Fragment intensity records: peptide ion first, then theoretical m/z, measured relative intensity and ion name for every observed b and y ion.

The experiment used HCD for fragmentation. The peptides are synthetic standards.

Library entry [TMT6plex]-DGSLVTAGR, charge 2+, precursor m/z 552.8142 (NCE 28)
175.119; 91.0 <y1>
232.140; 7.0 <y2>
303.178; 18.0 <y3>
345.197; 98.0 <b1>
402.219; 14.0 <b2>
404.225; 16.0 <y4>
489.251; 22.0 <b3>
503.294; 12.0 <y5>
602.335; 69.0 <b4>
616.378; 13.0 <y6>
701.403; 100.0 <b5>
703.410; 10.0 <y7>
760.431; 80.0 <y8>
802.451; 46.0 <b6>
930.509; 43.0 <b8>

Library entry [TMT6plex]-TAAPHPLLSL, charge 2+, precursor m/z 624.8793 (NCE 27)
332.218; 3.0 <y3>
340.211; 2.0 <y6++>
354.206; 22.0 <b5++>
402.732; 8.0 <b6++>
459.274; 72.0 <b7++>
459.774; 27.0 <y9++>
473.292; 8.0 <b3>
515.816; 100.0 <b8++>
542.355; 38.0 <y5>
559.332; 37.0 <b9++>
570.345; 2.0 <b4>
679.414; 6.0 <y6>
707.404; 56.0 <b5>
776.466; 2.0 <y7>

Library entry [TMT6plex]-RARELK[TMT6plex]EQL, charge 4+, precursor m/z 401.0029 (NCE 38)
132.102; 27.1 <y1>
193.639; 7.1 <b1++>
205.141; 5.9 <b3+++>
248.156; 18.8 <b4+++>
285.850; 3.5 <b5+++>
307.208; 11.8 <b3++>
371.730; 8.2 <b4++>
404.936; 20.0 <b6+++>
405.913; 3.5 <y8+++>
428.272; 17.7 <b5++>
447.950; 100.0 <b7+++>
490.637; 20.0 <b8+++>
572.848; 2.4 <y7++>
608.367; 3.5 <y8++>
746.461; 3.5 <y4>
855.536; 3.5 <b5>

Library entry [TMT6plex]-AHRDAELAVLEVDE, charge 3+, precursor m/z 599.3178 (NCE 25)
148.060; 23.9 <y1>
263.087; 49.3 <y2>
362.156; 8.5 <y3>
491.198; 1.4 <y4>
511.783; 2.8 <b7++>
547.301; 16.9 <b8++>
596.835; 50.7 <b9++>
653.377; 43.7 <b10++>
709.394; 2.8 <b4>
717.899; 100.0 <b11++>
767.433; 31.0 <b12++>
824.946; 23.9 <b13++>

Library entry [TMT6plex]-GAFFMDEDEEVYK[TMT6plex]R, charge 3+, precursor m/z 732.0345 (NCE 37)
120.081; 47.0 <imm. F>
175.119; 80.0 <y1>
266.692; 5.0 <y2++>
287.192; 35.0 <b1>
348.224; 10.0 <y3++>
358.229; 64.0 <b2>
397.758; 45.0 <y4++>
462.279; 35.0 <y5++>
505.297; 96.0 <b3>
526.801; 100.0 <y6++>
532.377; 7.0 <y2>
584.314; 22.0 <y7++>
648.835; 51.0 <y8++>
652.366; 91.0 <b4>
695.440; 14.0 <y3>
706.349; 8.0 <y9++>
771.869; 8.0 <y10++>
783.406; 29.0 <b5>
794.509; 12.0 <y4>
845.403; 11.0 <y11++>
898.433; 75.0 <b6>
918.937; 7.0 <y12++>
923.551; 11.0 <y5>
954.456; 4.0 <y13++>
1010.492; 21.0 <b13++>
1027.476; 13.0 <b7>
1052.594; 15.0 <y6>
1142.503; 41.0 <b8>
1167.621; 7.0 <y7>
1271.545; 10.0 <b9>
1296.663; 8.0 <y8>
1400.588; 12.0 <b10>
1411.690; 11.0 <y9>
1499.656; 3.0 <b11>
1542.731; 9.0 <y10>
1662.719; 2.0 <b12>
1689.799; 5.0 <y11>

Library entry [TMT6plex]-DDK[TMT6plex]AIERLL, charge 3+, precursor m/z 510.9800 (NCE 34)
132.102; 17.0 <y1>
245.186; 13.0 <y2>
345.197; 39.0 <b1>
401.287; 25.0 <y3>
409.245; 28.0 <b3++>
444.763; 75.0 <b4++>
460.224; 62.0 <b2>
501.305; 100.0 <b5++>
530.330; 8.0 <y4>
536.358; 70.0 <y7++>
565.827; 79.0 <b6++>
593.871; 30.0 <y8++>
643.414; 7.0 <y5>
714.451; 8.0 <y6>

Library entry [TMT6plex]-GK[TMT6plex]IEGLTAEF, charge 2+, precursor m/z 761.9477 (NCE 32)
166.086; 4.0 <y1>
295.129; 2.0 <y2>
467.214; 1.0 <y4>
472.302; 14.0 <b5++>
528.845; 31.0 <b6++>
579.368; 64.0 <b7++>
614.887; 58.0 <b8++>
644.450; 4.0 <b2>
679.408; 100.0 <b9++>
757.534; 3.0 <b3>
886.576; 6.0 <b4>
943.598; 6.0 <b5>
1056.682; 10.0 <b6>
1157.729; 6.0 <b7>
1228.767; 4.0 <b8>
1357.809; 2.0 <b9>

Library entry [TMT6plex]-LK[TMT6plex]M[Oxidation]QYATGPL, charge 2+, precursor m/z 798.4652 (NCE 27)
229.155; 44.0 <y2>
286.176; 15.0 <y3>
343.254; 6.0 <b1>
387.224; 11.0 <y4>
458.261; 5.0 <y5>
569.838; 21.0 <b5++>
605.357; 59.0 <b6++>
621.324; 2.0 <y6>
655.881; 98.0 <b7++>
684.391; 100.0 <b8++>
700.512; 4.0 <b2>
732.918; 9.0 <b9++>
847.548; 2.0 <b3>
975.606; 3.0 <b4>
1138.669; 5.0 <b5>
1209.707; 8.0 <b6>
1253.676; 2.0 <y9>
1310.754; 5.0 <b7>
1367.776; 7.0 <b8>

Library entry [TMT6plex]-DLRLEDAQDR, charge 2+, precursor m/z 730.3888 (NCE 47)
175.119; 100.0 <y1>
290.146; 7.0 <y2>
345.197; 43.0 <b1>
428.758; 3.0 <b5++>
458.281; 10.0 <b2>
486.272; 13.0 <b6++>
489.242; 49.0 <y4>
558.294; 11.0 <y9++>
604.269; 10.0 <y5>
614.382; 4.0 <b3>
643.333; 3.0 <b9++>
733.311; 6.0 <y6>
846.395; 9.0 <y7>
971.536; 5.0 <b6>

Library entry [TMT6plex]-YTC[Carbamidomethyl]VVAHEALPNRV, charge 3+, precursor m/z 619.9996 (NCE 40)
118.086; 5.0 <y1>
393.234; 21.0 <b1>
468.257; 51.0 <y8++>
485.283; 49.0 <y4>
494.281; 26.0 <b2>
530.776; 8.0 <b7++>
595.297; 27.0 <b8++>
598.367; 25.0 <y5>
630.816; 15.0 <b9++>
654.312; 100.0 <b3>
669.404; 68.0 <y6>
753.380; 98.0 <b4>
798.447; 76.0 <y7>
852.449; 64.0 <b5>
923.486; 63.0 <b6>
935.506; 32.0 <y8>
1006.543; 27.0 <y9>
1105.611; 7.0 <y10>